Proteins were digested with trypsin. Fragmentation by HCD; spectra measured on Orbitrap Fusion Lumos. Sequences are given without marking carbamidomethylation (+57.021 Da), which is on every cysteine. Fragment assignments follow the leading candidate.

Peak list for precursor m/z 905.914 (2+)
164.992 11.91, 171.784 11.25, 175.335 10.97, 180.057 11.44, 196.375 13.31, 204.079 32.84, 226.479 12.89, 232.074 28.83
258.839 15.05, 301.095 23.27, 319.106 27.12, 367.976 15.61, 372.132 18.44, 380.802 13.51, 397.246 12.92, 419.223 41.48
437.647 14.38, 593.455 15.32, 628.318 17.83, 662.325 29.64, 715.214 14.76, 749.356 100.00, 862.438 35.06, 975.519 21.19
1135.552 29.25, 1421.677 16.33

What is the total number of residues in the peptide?
Peptide length = 17 residues.

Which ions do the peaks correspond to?
y4 = 419.223 | y6 +GW = 662.325 | y7 +S = 749.356 | y8 +I = 862.438 | y9 +L = 975.519 | y10 +C = 1135.552 | y13 +GTQ = 1421.677 | b2 +CA = 232.074 | b3 +S = 319.106 | b3-H2O = 301.095 | b4-H2O = 372.132 | a2 = 204.079

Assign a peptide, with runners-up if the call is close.
CASAGTQCLISGWGNTK
Chance of being right: 99%

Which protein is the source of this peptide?
Serine protease 1 (PRSS1, P00760, Bos taurus), residues 132 to 148.

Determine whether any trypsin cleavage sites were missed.
Missed cleavages: none.